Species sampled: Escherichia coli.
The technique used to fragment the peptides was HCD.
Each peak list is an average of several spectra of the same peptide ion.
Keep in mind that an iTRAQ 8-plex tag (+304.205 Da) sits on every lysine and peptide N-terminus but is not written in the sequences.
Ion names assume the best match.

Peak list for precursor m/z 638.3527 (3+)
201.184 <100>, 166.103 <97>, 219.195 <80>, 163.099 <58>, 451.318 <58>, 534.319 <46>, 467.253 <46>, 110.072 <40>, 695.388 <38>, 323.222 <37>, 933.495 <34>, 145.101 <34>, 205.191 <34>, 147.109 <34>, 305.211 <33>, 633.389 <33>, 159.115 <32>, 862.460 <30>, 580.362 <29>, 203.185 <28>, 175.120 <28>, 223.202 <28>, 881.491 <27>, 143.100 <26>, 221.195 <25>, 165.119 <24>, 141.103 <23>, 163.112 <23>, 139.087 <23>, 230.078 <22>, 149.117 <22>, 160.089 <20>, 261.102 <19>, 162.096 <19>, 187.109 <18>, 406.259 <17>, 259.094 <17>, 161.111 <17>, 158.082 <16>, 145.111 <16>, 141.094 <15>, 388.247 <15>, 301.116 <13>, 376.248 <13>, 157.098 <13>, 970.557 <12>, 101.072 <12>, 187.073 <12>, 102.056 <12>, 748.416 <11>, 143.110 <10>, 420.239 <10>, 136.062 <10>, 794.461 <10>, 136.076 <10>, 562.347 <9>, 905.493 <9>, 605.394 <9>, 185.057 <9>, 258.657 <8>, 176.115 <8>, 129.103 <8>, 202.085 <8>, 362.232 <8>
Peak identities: 451.318 y1 +K, 580.362 y2 +E, 695.388 y3 +D, 794.461 y4 +V, 881.491 y5 +S, 406.259 b1 +T, 534.319 b2 +Q, 633.389 b3 +V, 748.416 b4 +N(+0.98), 862.460 b5 +N, 933.495 b6 +A, 562.347 y2-H2O, 605.394 a3, 905.493 a6, 301.116 internal-N(+0.98)NA, 101.072 immonium Q, 102.056 immonium E, 305.211 whole tag
Sequences that fit:
1. TQVN(+0.98)NAVSVDEK [fairly high]
2. TQVNN(+0.98)AVSVDEK [very low]
The site of the modification is ambiguous.
Theoretical neutral mass: 1912.0363 Da
Share of listed intensity explained: 27%
Taxon: Escherichia coli